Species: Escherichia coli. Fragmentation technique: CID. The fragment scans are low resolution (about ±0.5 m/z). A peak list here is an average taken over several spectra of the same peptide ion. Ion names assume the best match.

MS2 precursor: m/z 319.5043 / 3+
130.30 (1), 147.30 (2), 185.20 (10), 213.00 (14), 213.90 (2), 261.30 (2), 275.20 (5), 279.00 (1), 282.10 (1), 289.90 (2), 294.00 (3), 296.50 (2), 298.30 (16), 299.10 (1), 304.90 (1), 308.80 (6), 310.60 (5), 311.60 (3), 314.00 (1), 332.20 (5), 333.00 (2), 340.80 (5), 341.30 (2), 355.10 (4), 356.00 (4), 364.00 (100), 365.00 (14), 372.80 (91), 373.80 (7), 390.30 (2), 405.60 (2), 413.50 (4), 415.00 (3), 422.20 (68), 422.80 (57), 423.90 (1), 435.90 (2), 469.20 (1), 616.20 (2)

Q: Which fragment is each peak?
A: y_3 +ANK 332.20; y_5^2+ +M[Oxidation]H 308.80; y_6^2+ +Q 372.80; y_7^2+ +V 422.20; b_2 +IV 213.00; b_3 +Q 341.30; a_2 185.20

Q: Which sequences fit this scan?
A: IVQM[Oxidation]HANK
P(correct): 99%

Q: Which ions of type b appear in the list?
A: b2 and b3.

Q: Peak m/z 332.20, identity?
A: Peak at m/z 332.20, assigned y_3: the last 3 residues (ANK), charge 1+.

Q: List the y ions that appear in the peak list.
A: y3, y5, y6 and y7.